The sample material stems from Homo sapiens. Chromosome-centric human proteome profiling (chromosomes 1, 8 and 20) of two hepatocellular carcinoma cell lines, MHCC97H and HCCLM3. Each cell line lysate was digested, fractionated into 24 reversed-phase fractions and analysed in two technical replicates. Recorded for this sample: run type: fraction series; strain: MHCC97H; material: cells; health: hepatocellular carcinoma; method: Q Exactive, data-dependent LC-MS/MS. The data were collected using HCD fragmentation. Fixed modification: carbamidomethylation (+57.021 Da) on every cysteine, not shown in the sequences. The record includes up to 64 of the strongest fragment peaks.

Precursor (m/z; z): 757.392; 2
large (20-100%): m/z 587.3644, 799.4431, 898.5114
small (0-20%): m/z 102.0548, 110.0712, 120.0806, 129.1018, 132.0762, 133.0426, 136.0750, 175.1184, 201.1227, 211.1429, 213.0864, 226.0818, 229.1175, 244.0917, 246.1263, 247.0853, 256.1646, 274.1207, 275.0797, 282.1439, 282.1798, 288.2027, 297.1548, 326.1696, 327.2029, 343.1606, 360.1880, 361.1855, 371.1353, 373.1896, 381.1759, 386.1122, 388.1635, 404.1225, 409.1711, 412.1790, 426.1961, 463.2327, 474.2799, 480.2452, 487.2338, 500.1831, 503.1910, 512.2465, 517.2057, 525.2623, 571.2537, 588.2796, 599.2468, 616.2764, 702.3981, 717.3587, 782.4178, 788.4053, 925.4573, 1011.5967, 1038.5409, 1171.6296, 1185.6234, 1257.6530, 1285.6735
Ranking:
- VENCLVPDLWIR: 99%
Chemical formula: C68H108N18O19S
Calculated mass: 1512.7759 Da
Intensity explained: 77%
Bond coverage: 10 of 11
Protein match: Spliceosome associated factor 3, U4/U6 recycling protein (SART3, Q15020)
Neutral mass: 1512.769 Da
Interpreted peaks: 175.1184 (y1), 288.2027 (y2), 474.2799 (y3), 587.3644 (y4), 702.3981 (y5), 799.4431 (y6), 898.5114 (y7), 1011.5967 (y8), 1171.6296 (y9), 1285.6735 (y10), 229.1175 (b2), 343.1606 (b3), 503.1910 (b4), 616.2764 (b5), 782.4178 (y6-17), 599.2468 (b5-17), 201.1227 (a2), 588.2796 (a5), 213.0864 (internal PD), 226.0818 (internal EN-18), 244.0917 (internal EN), 246.1263 (internal CL-28), 247.0853 (internal NC-28), 274.1207 (internal CL), 275.0797 (internal NC), 326.1696 (internal PDL), 373.1896 (internal CLV), 386.1122 (internal ENC-18), 388.1635 (internal NCL), 404.1225 (internal ENC), 487.2338 (internal NCLV), 512.2465 (internal PDLW), 517.2057 (internal ENCL), 102.0548 (imm E), 133.0426 (imm C(cam))